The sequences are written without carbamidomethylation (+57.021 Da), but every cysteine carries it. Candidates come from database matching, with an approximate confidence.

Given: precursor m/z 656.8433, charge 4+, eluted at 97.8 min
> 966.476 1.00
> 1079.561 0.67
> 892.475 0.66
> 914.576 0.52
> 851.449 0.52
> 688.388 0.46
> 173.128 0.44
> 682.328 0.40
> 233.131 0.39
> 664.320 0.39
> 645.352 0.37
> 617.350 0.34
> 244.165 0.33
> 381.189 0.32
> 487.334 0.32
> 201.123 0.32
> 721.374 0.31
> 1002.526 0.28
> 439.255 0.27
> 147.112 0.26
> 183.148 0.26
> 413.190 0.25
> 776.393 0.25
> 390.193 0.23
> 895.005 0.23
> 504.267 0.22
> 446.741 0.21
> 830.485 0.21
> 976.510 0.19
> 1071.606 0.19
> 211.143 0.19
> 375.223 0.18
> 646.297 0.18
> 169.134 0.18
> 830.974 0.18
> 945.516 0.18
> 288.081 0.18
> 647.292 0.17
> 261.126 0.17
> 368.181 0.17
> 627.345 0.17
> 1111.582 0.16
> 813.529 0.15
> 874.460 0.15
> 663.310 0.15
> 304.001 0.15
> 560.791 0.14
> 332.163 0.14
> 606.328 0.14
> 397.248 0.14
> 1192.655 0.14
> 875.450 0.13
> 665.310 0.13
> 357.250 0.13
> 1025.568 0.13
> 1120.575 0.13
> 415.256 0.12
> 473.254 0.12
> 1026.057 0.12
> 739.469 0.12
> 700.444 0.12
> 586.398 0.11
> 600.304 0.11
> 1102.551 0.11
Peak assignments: 147.112 is y1+ +K, 487.334 is y4+ +ALR, 586.398 is y5+ +V, 700.444 is y6+ +N, 830.485 is y14++, 895.005 is y15++ +E, 261.126 is b2+ +M[Oxidation]L, 332.163 is b3+ +A, 233.131 is a2+, 875.450 is prec+++
Possible peptides:
1. M[Oxidation]LANENFEEYLRALDVNVALRK | 90%
Mods: oxidation on M1
Formula: C115H186N32O36S
Precursor mass error: +0.5 ppm
Matched intensity: 13%
Bond coverage: 8 of 21
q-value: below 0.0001
Source protein: Retinol-binding protein 1 (RBP1, P02694)
Protein's organism: Bos taurus
Apparently also in the isolation window: QHFPATPLLDYALEVEK (3+), giving 375.223 is y3+, 413.190 is b3+, 504.267 is y4+, 617.350 is y5+, 682.328 is b6+, 688.388 is y6+, 851.449 is y7+, 966.476 is y8+, 1079.561 is y9+, 1120.575 is b10+

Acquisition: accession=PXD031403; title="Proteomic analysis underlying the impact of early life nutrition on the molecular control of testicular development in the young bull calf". Origin (species): Bos taurus. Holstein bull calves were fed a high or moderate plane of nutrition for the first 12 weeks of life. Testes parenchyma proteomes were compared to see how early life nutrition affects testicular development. Recorded for this sample: material: testes parenchyma. The proteins were cleaved with trypsin. The measurements used Q Exactive as the mass spectrometer and HCD for fragmentation.